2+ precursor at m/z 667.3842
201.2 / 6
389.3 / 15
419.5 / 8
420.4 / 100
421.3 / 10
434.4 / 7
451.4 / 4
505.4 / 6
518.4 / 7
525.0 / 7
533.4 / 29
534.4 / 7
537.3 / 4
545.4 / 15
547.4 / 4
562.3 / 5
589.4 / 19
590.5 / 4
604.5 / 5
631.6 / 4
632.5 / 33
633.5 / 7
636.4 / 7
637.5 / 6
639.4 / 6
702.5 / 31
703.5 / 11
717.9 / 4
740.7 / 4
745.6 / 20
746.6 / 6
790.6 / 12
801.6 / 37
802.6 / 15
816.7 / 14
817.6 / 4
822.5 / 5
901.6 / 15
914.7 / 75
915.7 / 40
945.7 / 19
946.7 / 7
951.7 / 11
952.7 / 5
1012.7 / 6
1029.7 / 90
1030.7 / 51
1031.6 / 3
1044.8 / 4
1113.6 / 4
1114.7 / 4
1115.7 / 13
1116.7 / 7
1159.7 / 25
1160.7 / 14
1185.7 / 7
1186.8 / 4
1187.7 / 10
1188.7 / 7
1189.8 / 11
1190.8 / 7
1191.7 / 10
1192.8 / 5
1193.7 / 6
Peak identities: 389.3 [y3 +VDR], 518.4 [y4 +E], 589.4 [y5 +A], 702.5 [y6 +L], 801.6 [y7 +V], 914.7 [y8 +I], 420.4 [b1 +[iTRAQ8plex]-D], 533.4 [b2 +I], 632.5 [b3 +V], 745.6 [b4 +L], 816.7 [b5 +A], 945.7 [b6 +E], 1044.8 [b7 +V], 1159.7 [b8 +D], 505.4 [a2], 604.5 [a3], 421.3 [b1 isotope], 534.4 [b2 isotope], 590.5 [y5 isotope], 633.5 [b3 isotope], 703.5 [y6 isotope], 746.6 [b4 isotope], 802.6 [y7 isotope], 817.6 [b5 isotope], 915.7 [y8 isotope], 946.7 [b6 isotope], 1160.7 [b8 isotope]
First choice: [iTRAQ8plex]-DIVLAEVDR
Confidence in the match: very high
Other contenders: none in contention
Modified residues: an iTRAQ 8-plex tag on the N-terminus; Mass error: -1.3 ppm; Backbone bonds with an ion: 8 of 8; Neutral mass: 1332.754 Da; Residues whose order the peaks leave open: none

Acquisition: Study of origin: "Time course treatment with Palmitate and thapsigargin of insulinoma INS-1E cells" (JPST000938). This sample is of Rattus rattus origin. Sample details: material: INS-1E insulinoma cells; strain: INS-1E. The peptides result from digestion with trypsin. Run on LTQ Orbitrap Velos, fragmented with CID. Fragments were measured at unit resolution, so match them within 0.5 m/z.